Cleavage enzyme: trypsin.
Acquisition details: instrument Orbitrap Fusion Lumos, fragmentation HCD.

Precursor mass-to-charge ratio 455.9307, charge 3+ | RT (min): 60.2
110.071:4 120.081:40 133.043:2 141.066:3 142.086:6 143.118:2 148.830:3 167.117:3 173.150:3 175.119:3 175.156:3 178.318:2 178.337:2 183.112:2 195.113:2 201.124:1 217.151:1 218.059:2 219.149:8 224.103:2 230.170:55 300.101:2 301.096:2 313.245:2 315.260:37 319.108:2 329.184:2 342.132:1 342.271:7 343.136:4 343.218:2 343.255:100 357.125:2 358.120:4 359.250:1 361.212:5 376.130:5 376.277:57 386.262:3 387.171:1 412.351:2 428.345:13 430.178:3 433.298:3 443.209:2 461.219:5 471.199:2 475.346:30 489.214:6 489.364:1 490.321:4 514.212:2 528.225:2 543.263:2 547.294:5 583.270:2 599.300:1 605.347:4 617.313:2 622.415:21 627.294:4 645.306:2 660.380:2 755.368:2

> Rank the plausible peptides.
- C[Carbamidomethyl]GTGIVGVFVK[TMT6plex], confident, 99%

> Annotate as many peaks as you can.
y1+ 376.277, tag ion 230.170, immonium F 120.081, y2+ 475.346, y3+ 622.415, b5+ 489.214, a5+ 461.219, b4+ 376.130, b7-H2O+ 627.294, b4-H2O+ 358.120, b7+ 645.306, a7+ 617.313, a1+ 133.043, b3+ 319.108, internal GTGI 329.184, b3-H2O+ 301.096, b5-H2O+ 471.199, b2+ 218.059, y1-NH3+ 359.250

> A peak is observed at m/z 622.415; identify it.
The peak at m/z 622.415 is y3+: the last 3 residues (FVK), charge 1+.

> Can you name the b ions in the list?
b2, b3, b4, b5 and b7.

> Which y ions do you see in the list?
y1, y2 and y3.